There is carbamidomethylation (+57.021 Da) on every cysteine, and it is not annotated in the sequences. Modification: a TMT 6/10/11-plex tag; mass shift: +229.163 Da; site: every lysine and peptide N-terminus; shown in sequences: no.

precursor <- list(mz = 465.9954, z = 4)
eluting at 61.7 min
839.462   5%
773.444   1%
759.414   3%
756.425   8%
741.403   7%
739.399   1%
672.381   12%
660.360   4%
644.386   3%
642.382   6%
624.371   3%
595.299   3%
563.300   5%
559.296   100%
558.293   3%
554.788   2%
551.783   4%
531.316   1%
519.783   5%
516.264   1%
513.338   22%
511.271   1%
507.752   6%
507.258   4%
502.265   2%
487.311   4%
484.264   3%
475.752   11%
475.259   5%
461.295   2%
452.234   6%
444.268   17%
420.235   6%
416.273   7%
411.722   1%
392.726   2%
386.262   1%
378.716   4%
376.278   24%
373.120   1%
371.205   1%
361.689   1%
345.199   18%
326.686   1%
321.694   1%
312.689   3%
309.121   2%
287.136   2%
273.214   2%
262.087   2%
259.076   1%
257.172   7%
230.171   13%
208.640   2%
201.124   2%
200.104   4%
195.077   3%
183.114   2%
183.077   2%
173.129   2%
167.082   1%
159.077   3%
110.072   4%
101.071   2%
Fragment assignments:
  376.28 y(1) +K
  513.34 y(2) +H
  257.17 y(2)^2
  642.38 y(3) +E
  321.69 y(3)^2
  756.43 y(4) +N
  378.72 y(4)^2
  452.23 y(5)^2 +M[Oxidation]
  516.26 y(6)^2 +Q
  551.78 y(7)^2 +A
  595.30 y(8)^2 +S
  345.20 b(1) +D
  444.27 b(2) +V
  559.30 b(3) +D
  672.38 b(4) +L
  759.41 b(5) +S
  624.37 y(3)-H2O
  312.69 y(3)-H2O^2
  739.40 y(4)-NH3
  839.46 y(5)-CH4SO
  420.24 y(5)-CH4SO^2
  484.26 y(6)-CH4SO^2
  507.26 y(6)-H2O^2
  507.75 y(6)-NH3^2
  519.78 y(7)-CH4SO^2
  563.30 y(8)-CH4SO^2
  741.40 b(5)-H2O
  416.27 a(2)
  644.39 a(4)
  159.08 int(SA)
  173.13 int(LS-CO)
  183.11 int(LS-H2O)
  200.10 int(AQ)
  201.12 int(LS)
  262.09 int(M[Oxidation]N)
  287.14 int(SAQ)
  101.07 imm(Q)
  110.07 imm(H)
  230.17 cleaved tag
Possible peptides:
#1 DVDLSAQM[Oxidation]NEHK, very strong
Modifications: oxidation on M8 | Chemical formula: C72[13C]8H131N19[15N]2O27S | Theoretical neutral mass: 1859.9453 Da | Explained intensity: 85% | Bond coverage: 11 of 11 | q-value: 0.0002 | Source protein: ATP-dependent zinc metalloprotease FtsH (ftsH, B8FZD0) | Protein positions: 80-91 | Species: Desulfitobacterium hafniense | Measured neutral mass: 1859.952 Da

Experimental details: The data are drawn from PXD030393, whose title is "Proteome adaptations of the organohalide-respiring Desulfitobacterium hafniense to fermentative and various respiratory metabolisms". This sample is of Desulfitobacterium hafniense DCB-2 origin. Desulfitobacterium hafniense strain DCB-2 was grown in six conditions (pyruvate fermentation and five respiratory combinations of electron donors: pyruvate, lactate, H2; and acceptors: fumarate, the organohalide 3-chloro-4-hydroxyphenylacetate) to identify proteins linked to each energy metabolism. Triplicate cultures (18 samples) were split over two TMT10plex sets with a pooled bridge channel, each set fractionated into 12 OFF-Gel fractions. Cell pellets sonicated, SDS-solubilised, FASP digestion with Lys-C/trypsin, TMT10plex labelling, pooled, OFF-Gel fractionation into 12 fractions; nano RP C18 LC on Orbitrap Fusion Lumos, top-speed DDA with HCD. The sample: strain: DCB-2; material: cells; extract: OFF-Gel peptide fraction; fraction: 02. Digestion enzyme: trypsin. Instrument used: Orbitrap Fusion Lumos. Fragmentation used: HCD.